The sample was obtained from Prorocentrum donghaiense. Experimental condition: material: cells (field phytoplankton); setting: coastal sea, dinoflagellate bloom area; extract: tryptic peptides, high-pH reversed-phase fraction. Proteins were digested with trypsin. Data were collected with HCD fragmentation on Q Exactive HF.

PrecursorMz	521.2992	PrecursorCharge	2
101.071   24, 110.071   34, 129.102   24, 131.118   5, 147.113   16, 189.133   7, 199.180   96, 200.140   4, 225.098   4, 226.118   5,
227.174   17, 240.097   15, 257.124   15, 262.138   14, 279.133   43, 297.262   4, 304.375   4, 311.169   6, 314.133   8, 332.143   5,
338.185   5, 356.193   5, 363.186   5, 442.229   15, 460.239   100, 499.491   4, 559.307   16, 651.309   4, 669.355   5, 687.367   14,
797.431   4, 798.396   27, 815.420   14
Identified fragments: 147.113: y1 +K; 262.138: y2 +D; 363.186: y3 +T; 460.239: y4 +P; 559.307: y5 +V; 687.367: y6 +Q; 815.420: y7 +Q; 227.174: b2 +LI; 129.102: y1-H2O; 442.229: y4-H2O; 669.355: y6-H2O; 798.396: y7-NH3; 199.180: a2; 257.124: internal-QQ; 314.133: internal-PTD; 356.193: internal-QQV; 101.071: immonium Q
Interpretation: LIQQVPTDK [99%]
Modified residues: none; Chemical formula: C46H80N12O15; Monoisotopic mass: 1040.5866 Da; Mass error: -2.6 ppm; Backbone bonds with an ion: 7 of 8; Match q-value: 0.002; Protein: PWI domain-containing protein (PCOR1329_LOCUS39578, A0ABN9TIZ8); Residues: 163-171; Observed mass: 1040.584 Da; Stretches of unproven order: none